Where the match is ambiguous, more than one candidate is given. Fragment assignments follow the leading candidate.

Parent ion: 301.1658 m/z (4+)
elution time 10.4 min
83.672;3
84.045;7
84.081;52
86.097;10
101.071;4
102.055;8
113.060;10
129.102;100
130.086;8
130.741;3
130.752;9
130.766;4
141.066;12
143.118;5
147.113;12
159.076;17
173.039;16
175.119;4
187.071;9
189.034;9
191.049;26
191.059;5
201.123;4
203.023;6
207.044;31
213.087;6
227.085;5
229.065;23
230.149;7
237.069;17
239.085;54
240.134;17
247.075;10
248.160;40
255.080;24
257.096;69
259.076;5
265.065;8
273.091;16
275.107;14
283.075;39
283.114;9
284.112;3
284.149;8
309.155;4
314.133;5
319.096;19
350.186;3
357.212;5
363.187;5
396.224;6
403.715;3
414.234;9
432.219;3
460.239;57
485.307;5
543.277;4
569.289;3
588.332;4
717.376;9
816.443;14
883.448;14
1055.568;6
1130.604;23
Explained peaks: y(1) +K (147.113); y(2) +T (248.160); y(3) +D (363.187); y(4) +P (460.239); y(5) +K (588.332); y(6) +E (717.376); y(7) +V (816.443); y(10) +GEK (1130.604); y(1)-18 (129.102); y(1)-17 (130.086); y(2)-18 (230.149); y(6)-18^2 (350.186); y(9)-18 (1055.568); a(2) (101.071); internal PDT (314.133); internal EKV (357.212); internal GEKV (414.234); internal KVEK (485.307); imm. E-18 (84.045); imm. K-17 (84.081); imm. E (102.055)
Potential peptides:
#1 AGEKVEKPDTK: 0.99
Mods: none | Calculated monoisotopic mass: 1200.6350 Da | Precursor mass error: -0.8 ppm | Intensity explained: 40% | Bond coverage: 8 of 10 | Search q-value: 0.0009 | Source protein: Large ribosomal subunit protein eL6 (RPL6, Q02878) | Position in protein: 2-12 | Neutral mass: 1200.634 Da

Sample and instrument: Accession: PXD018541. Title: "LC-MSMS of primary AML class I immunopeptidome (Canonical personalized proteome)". The analysed material came from Homo sapiens. The sample: material: leukemic blasts; clinical group: acute myeloid leukemia; extract: MHC class I peptides. Data were acquired on peptides that had not been treated with a protease. The instrument in this experiment was Q Exactive HF.